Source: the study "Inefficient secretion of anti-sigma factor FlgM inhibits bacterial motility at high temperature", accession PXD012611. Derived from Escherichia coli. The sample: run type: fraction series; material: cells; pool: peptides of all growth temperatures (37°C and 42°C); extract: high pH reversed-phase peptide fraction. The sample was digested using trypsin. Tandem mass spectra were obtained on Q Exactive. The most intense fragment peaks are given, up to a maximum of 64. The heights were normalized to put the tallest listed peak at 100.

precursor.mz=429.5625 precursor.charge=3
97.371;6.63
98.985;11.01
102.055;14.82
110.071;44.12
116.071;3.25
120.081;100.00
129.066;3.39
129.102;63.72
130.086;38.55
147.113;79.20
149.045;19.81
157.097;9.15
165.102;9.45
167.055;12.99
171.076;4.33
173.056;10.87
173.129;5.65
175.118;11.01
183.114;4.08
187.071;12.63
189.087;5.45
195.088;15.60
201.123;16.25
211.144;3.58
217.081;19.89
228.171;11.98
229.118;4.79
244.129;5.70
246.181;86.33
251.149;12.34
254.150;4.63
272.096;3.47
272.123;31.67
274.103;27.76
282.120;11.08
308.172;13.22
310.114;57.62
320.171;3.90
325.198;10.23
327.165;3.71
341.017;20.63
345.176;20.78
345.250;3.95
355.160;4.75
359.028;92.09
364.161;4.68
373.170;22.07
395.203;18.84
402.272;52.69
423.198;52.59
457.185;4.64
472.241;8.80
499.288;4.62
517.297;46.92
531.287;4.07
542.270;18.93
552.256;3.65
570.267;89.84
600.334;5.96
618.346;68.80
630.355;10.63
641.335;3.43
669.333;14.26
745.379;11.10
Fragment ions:
| m/z | ion |
|---|---|
| 147.11 | y1+ +K |
| 246.18 | y2+ +V |
| 345.25 | y3+ +V |
| 173.13 | y3++ |
| 402.27 | y4+ +G |
| 517.30 | y5+ +D |
| 618.35 | y6+ +T |
| 173.06 | b2+ +N(deam)G |
| 310.11 | b3+ +H |
| 423.20 | b4+ +L |
| 570.27 | b5+ +F |
| 669.33 | b6+ +V |
| 129.10 | y1-H2O+ |
| 130.09 | y1-NH3+ |
| 228.17 | y2-H2O+ |
| 499.29 | y5-H2O+ |
| 600.33 | y6-H2O+ |
| 552.26 | b5-H2O+ |
| 282.12 | a3+ |
| 395.20 | a4+ |
| 542.27 | a5+ |
| 157.10 | internal GV |
| 183.11 | internal VT-H2O |
| 189.09 | internal TD-CO |
| 195.09 | internal GH |
| 201.12 | internal VT |
| 217.08 | internal TD |
| 251.15 | internal HL |
| 272.12 | internal DGV |
| 274.10 | internal TDG |
| 308.17 | internal GHL |
| 373.17 | internal VTDG |
| 110.07 | imm. H |
| 120.08 | imm. F |
Assignment: N(deam)GHLFVTDGVVK
How sure: 98%
Other candidates: none
PTMs: deamidation on N1
Precursor error: -0.8 ppm
Backbone bonds with an ion: 10 of 11
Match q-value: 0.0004
Taxon: Escherichia coli